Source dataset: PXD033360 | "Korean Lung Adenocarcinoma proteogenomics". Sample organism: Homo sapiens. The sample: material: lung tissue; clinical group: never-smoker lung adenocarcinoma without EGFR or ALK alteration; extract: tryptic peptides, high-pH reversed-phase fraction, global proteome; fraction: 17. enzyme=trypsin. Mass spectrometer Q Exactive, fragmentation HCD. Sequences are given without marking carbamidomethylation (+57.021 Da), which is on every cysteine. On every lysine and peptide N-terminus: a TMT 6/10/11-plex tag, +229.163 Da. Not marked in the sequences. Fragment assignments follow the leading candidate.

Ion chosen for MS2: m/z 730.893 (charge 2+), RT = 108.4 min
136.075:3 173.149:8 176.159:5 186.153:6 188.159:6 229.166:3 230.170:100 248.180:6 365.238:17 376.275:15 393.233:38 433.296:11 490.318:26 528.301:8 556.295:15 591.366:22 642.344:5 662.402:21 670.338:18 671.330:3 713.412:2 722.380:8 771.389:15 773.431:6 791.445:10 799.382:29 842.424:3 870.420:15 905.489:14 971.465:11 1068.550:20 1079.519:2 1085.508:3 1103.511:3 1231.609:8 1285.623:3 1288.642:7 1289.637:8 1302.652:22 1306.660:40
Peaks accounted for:
y1 +K	376.275
y2 +G	433.296
y3 +G	490.318
y4 +T	591.366
y5 +A	662.402
y6 +E	791.445
y7 +N	905.489
y8 +Y	1068.550
b1 +Y	393.233
b2 +Y	556.295
b3 +N	670.338
b4 +E	799.382
b5 +A	870.420
b6 +T	971.465
b8 +GG	1085.508
y6-H2O	773.431
a1	365.238
a2	528.301
a3	642.344
a4	771.389
a5	842.424
p-NH3^2	722.380
Y immonium	136.075
whole tag	230.170
Interpretation: YYNEATGGK 0.99
Elemental formula: C60[13C]8H103N13[15N]2O20 | Share of listed intensity explained: 77% | Cleavages seen: 8 of 8 | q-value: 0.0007 | Order not shown by the fragments: none